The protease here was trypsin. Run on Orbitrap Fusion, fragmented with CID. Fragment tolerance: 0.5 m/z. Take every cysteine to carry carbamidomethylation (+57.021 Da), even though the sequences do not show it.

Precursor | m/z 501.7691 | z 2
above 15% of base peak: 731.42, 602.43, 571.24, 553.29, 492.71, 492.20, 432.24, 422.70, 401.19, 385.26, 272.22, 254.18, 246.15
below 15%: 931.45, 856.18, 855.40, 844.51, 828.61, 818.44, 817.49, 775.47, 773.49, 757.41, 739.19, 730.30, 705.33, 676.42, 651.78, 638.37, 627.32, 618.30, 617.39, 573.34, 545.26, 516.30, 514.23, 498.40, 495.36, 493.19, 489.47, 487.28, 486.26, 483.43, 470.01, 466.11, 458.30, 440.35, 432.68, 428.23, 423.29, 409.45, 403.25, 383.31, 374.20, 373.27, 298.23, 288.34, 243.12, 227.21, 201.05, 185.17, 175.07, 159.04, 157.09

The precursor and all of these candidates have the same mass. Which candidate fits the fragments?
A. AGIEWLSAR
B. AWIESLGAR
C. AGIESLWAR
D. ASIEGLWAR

Option D.

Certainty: 99%
Peaks accounted for: 157.09 [y1-H2O], 175.07 [y1], 246.15 [y2], 254.18 [b3-H2O], 272.22 [b3], 383.31 [b4-H2O], 401.19 [b4], 422.70 [y7²⁺], 432.24 [y3], 440.35 [b5-H2O], 458.30 [b5], 492.71 [p-H2O²⁺], 545.26 [y4], 553.29 [b6-H2O], 571.24 [b6], 602.43 [y5], 731.42 [y6], 757.41 [b7], 844.51 [y7], 931.45 [y8]